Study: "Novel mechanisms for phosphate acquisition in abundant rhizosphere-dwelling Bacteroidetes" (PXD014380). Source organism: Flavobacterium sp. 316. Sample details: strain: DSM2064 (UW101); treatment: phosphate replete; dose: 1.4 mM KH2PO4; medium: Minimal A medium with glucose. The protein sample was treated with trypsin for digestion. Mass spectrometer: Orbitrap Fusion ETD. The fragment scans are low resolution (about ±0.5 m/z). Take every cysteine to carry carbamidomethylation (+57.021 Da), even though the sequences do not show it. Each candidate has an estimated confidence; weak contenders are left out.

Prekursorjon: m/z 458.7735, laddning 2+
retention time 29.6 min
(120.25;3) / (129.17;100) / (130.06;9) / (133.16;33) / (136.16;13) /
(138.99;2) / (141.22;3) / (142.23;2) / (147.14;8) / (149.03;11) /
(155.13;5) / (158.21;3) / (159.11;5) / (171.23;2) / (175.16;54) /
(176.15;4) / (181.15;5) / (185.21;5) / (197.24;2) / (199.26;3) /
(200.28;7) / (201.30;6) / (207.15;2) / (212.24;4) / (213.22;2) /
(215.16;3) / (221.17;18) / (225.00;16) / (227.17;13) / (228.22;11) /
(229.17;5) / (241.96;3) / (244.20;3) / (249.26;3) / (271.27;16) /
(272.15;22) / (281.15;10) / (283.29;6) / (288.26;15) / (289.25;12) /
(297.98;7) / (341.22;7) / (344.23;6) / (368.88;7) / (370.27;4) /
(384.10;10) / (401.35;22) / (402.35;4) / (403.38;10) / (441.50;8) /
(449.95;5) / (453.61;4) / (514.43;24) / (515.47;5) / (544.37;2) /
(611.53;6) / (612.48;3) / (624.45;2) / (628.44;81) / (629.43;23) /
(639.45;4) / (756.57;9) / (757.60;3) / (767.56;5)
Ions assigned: y1 (175.16), y2 (288.26), y3 (401.35), y4 (514.43), y5 (628.44), y6 (756.57), b3 (403.38), b5 (629.43), y1-NH3 (158.21), b2-NH3 (272.15), a1 (133.16), y2-NH3 or b2-H2O (271.27), y3+i (402.35), y4+i (515.47), y6+i (757.60)
Suggested sequence: CKNIIIR
How sure: firm, 99%
Formula: C39H73N13O10S
Error: +0.0 ppm
Matched intensity: 45%
Residues whose order the peaks leave open: none